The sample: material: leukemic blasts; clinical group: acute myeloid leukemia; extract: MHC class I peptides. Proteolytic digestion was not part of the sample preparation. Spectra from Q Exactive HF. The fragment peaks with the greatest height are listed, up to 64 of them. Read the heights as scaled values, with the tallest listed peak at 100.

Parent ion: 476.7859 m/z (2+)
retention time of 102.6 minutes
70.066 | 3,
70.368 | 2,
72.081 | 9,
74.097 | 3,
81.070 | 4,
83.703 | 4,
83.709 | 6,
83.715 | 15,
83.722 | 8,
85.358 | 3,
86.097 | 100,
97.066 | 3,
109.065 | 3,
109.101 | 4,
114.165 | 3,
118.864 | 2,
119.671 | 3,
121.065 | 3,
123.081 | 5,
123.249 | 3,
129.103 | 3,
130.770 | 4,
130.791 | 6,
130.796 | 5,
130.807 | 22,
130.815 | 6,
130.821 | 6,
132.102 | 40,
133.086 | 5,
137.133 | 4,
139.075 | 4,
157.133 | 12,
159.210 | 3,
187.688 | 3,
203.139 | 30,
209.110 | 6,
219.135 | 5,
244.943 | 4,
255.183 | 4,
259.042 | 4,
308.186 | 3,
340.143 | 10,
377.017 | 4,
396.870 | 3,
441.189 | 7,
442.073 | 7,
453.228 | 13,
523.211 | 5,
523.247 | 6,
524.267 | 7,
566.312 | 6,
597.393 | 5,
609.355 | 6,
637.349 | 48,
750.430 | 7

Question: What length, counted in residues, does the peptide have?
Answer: 9 residues in total.

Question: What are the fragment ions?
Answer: 132.102 = y1+ | 203.139 = y2+ | 340.143 = b3+ | 453.228 = b4+ | 566.312 = b5+ | 637.349 = b6+ | 750.430 = b7+ | 609.355 = a6+ | 86.097 = imm(L/I)

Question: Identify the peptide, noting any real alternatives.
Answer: MHALLAIAL - very strong, 99%